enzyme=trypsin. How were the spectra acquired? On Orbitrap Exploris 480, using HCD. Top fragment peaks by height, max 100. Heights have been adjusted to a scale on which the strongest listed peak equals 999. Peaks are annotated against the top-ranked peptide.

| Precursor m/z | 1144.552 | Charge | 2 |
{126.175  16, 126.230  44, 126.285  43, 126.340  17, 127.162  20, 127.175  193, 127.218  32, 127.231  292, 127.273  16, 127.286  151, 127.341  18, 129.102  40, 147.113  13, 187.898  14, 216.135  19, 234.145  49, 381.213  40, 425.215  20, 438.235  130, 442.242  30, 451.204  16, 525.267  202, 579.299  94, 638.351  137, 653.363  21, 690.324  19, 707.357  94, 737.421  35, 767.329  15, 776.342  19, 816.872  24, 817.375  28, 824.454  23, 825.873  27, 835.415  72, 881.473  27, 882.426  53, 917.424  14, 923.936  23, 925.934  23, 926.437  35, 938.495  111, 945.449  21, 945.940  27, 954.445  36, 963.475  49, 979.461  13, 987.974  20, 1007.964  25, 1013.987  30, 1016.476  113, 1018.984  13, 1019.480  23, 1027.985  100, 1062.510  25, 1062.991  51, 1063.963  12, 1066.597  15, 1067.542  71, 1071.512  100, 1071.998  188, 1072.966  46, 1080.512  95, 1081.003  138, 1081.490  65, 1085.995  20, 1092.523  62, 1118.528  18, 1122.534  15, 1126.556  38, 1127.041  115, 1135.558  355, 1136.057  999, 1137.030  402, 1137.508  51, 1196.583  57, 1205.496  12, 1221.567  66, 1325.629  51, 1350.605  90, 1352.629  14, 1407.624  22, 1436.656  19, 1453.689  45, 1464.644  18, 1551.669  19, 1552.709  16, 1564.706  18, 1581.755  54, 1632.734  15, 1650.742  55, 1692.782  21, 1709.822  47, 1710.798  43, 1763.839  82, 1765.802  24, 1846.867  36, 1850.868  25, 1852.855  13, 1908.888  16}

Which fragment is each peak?
1136.057: precursor-NH3^2
1135.558: precursor-H2O^2
525.267: y5
1071.998: y20-NH3^2
638.351: y6
438.235: y4
1016.476: y19^2
938.495: y10
1027.985: b19^2
1071.512: b20^2
1080.512: y20^2
579.299: b5
707.357: b6
1350.605: b11
1763.839: b16
835.415: b7
1067.542: y11
1221.567: b10
1092.523: b9
1196.583: y12
1650.742: b15
1581.755: y15
882.426: b16^2
1062.991: b20-NH3^2
1325.629: y13
234.145: y2
963.475: b8
1709.822: y16
1453.689: y14
129.102: y1-H2O
381.213: y3
954.445: b18^2
1846.867: y17
926.437: b17^2 13C
737.421: y7
442.242: b4
817.375: b15-NH3^2
945.940: b18-NH3^2
881.473: y9
825.873: b15^2
1850.868: b17
1062.510: b20-H2O^2
1007.964: y19-NH3^2
816.872: b15-H2O^2
1019.480: b19-NH3^2
925.934: b17^2
824.454: y8
923.936: y17^2
1407.624: b12
1692.782: y16-NH3
987.974: y18^2
425.215: b4-NH3
1551.669: b14
690.324: b6-NH3
776.342: b14^2
216.135: y2-H2O
1436.656: y14-NH3
1564.706: y15-NH3
1464.644: b13
451.204: internal QGQH
767.329: b14-H2O^2
1632.734: b15-H2O
917.424: b17-NH3^2
979.461: y18-NH3^2
147.113: y1
1018.984: b19-H2O^2

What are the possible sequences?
{"KQGQHQQQEEEGGSVLSGFSK": 0.99}

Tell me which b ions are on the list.
b4, b5, b6, b7, b8, b9, b10, b11, b12, b13, b14, b15, b16, b17, b18, b19 and b20.

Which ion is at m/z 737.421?
m/z 737.421 is assigned as y7, that is, the last 7 residues (VLSGFSK), charge 1+.

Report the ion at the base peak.
The annotation at m/z 1136.057 is precursor-NH3^2, which stands for the whole peptide after loss of ammonia.